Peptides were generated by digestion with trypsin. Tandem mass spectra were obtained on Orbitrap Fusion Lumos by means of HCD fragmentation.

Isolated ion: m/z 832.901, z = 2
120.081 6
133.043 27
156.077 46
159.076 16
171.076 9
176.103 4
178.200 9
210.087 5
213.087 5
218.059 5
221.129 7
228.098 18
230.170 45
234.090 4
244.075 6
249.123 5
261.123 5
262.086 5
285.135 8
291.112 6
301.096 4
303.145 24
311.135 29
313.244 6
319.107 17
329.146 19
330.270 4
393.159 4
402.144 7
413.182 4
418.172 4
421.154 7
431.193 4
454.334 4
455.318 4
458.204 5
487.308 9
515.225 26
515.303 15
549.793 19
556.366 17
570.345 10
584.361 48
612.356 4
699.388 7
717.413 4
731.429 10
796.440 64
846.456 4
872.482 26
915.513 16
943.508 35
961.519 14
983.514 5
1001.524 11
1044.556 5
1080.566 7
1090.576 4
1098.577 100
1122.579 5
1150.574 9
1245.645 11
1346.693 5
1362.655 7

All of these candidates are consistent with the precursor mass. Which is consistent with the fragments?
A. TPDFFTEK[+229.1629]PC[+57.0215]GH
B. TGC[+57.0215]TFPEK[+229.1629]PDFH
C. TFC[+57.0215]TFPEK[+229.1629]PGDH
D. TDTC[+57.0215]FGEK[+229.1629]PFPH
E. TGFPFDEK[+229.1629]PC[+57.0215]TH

Chosen: B (TGC[+57.0215]TFPEK[+229.1629]PDFH). Counting the matched b and y ions gives 1 for A, 14 for B, 2 for C, 1 for D and 2 for E.

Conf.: 0.99
Fragment assignments: {"120.081": "immonium F", "133.043": "immonium C(cam)", "156.077": "y1", "159.076": "b2", "213.087": "int PD", "218.059": "int GC[+57.0215]", "221.129": "int TF-28", "230.170": "whole tag", "234.090": "int C[+57.0215]T-28", "244.075": "int C[+57.0215]T-18", "249.123": "int TF", "262.086": "int C[+57.0215]T", "285.135": "y2-18", "291.112": "a3", "301.096": "b3-18", "303.145": "y2", "319.107": "b3", "402.144": "b4-18", "418.172": "y3", "455.318": "int K[+229.1629]P", "487.308": "int EK[+229.1629]", "515.225": "y4", "549.793": "y7^2+", "570.345": "int K[+229.1629]PD", "584.361": "int PEK[+229.1629]", "699.388": "int EK[+229.1629]PD", "717.413": "int K[+229.1629]PDF", "731.429": "int FPEK[+229.1629]", "796.440": "int PEK[+229.1629]PD", "872.482": "y5", "943.508": "int PEK[+229.1629]PDF", "983.514": "y6-18", "1001.524": "y6", "1080.566": "y7-18", "1098.577": "y7", "1122.579": "a8", "1150.574": "b8", "1245.645": "y8", "1346.693": "y9", "1362.655": "b10"}